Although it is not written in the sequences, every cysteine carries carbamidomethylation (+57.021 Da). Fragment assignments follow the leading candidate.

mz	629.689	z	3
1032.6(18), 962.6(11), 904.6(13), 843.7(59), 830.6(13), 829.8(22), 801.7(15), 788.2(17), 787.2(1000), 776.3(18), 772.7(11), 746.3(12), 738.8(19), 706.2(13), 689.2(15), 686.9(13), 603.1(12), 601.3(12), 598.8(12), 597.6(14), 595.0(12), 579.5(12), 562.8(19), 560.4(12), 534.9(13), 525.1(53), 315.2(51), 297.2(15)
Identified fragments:
843.7 y7
787.2 y13++
Candidate: EIATWKSLDLIESLLR [70%] or another sequence or form [30%]
Observed mass: 1886.045 Da

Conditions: The sample under study is from Homo sapiens. The proteins underwent trypsin digestion. The experiment used LTQ Orbitrap Velos as its mass spectrometer. Fragment masses are of low resolution, good to about 0.5 m/z.